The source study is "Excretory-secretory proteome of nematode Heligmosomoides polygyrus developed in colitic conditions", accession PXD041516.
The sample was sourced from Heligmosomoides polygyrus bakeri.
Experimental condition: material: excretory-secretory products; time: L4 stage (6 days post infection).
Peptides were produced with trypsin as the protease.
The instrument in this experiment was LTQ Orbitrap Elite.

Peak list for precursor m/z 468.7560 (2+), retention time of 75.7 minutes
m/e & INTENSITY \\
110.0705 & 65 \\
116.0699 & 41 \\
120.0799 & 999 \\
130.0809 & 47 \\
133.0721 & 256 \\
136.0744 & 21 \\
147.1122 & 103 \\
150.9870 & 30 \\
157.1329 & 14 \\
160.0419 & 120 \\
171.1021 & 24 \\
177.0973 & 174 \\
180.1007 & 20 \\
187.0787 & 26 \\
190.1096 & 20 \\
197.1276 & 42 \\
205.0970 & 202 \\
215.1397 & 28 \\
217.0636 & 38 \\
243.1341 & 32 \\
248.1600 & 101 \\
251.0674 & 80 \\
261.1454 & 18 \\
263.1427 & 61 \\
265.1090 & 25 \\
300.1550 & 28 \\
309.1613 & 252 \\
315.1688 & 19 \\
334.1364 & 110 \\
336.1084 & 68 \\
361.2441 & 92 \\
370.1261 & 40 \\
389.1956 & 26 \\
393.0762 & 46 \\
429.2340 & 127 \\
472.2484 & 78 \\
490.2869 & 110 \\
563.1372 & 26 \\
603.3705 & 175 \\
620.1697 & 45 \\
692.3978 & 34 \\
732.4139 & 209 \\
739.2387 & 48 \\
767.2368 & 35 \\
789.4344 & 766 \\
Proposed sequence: FGEIELTK 0.99
PTMs: none; Intensity explained: 61%; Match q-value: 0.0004; Precursor neutral mass: 935.497 Da
Matched peaks:
  120.0799 immonium F
  147.1122 y1
  197.1276 internal-LT-18
  205.0970 b2
  215.1397 internal-LT
  243.1341 internal-EI
  248.1600 y2
  300.1550 internal-GEI
  334.1364 b3
  361.2441 y3
  490.2869 y4
  603.3705 y5
  732.4139 y6
  789.4344 y7